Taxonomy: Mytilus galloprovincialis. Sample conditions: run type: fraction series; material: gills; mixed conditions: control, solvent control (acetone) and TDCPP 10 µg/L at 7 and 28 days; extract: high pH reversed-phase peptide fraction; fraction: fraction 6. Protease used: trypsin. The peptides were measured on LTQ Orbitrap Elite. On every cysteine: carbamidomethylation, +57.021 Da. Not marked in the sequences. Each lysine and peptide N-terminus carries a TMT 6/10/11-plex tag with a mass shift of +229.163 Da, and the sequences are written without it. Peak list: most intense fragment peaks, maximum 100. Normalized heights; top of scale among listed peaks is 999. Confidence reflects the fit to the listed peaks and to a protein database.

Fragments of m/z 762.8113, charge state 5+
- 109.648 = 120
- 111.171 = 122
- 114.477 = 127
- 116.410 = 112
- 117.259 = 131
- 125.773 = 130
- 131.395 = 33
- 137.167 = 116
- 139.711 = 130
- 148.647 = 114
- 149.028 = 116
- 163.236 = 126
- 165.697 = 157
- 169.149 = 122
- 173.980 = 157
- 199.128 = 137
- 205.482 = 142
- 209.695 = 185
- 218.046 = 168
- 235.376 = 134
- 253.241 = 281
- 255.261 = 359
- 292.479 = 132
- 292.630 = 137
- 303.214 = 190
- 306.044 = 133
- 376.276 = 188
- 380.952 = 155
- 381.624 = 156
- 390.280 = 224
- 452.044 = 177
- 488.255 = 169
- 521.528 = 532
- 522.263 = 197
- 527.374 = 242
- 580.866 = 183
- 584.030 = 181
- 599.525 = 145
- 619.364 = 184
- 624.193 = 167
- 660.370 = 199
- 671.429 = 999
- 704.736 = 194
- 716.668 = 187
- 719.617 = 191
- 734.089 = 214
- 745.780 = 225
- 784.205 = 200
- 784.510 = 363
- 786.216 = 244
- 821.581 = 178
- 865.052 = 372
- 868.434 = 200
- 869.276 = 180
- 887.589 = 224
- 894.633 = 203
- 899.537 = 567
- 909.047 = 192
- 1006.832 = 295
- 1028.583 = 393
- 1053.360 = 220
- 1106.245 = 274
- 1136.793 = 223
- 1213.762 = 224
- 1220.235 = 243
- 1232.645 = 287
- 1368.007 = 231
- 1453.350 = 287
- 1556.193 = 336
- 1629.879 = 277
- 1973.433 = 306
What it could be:
- LLASGLDESDQTAVDQFLLSLDGTENKDK, very likely, 90%
Theoretical neutral mass: 3809.0191 Da | Precursor mass error: +0.3 ppm | Intensity explained: 20% | Bond coverage: 7 of 28 | Precursor neutral mass: 3809.020 Da | Stretches of unproven order: L1-A3, S4-G5, S9-V14, D15-D28
Fragment matches: 376.276 (y1), 527.374 (b3), 671.429 (b5), 784.510 (b6), 899.537 (b7), 1028.583 (b8), 1629.879 (b14)